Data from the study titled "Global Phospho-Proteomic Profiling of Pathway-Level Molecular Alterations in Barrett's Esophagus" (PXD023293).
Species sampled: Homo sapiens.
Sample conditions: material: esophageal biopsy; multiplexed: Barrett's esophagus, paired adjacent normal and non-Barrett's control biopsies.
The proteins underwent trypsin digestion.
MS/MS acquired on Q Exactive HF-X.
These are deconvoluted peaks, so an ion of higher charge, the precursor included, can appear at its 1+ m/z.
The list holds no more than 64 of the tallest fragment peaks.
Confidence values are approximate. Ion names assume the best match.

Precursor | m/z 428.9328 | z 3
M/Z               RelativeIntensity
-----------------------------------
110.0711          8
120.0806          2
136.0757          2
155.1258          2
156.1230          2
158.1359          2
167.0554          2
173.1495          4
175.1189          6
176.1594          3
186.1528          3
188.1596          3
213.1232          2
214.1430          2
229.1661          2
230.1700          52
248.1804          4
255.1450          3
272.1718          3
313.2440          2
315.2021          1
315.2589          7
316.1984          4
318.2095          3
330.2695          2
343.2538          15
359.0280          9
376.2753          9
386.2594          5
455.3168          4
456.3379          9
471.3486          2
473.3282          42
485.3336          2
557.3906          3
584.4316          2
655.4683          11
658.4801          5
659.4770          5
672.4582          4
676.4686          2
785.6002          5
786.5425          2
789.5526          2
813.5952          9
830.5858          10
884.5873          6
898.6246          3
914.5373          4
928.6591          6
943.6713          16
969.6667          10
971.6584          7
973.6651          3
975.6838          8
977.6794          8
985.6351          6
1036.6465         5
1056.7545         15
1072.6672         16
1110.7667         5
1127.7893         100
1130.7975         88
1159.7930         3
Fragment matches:
175.12: y1
272.17: y2
884.59: y6
985.64: y7
1072.67: y8
213.12: b2
255.15: y2-NH3
230.17: intact tag
Top hit: (+42.01)-AVSTGVK(+229.16)VPR (prob. 0.90)
Calculated monoisotopic mass: 1283.7764 Da; Mass error: +0.1 ppm; Matched intensity: 16%; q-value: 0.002; Protein match: Ubiquitin-conjugating enzyme E2 variant 2 (UBE2V2, Q15819); Protein positions: 2-11; Organism: Homo sapiens; Stretches of unproven order: A1-V2, G5-V8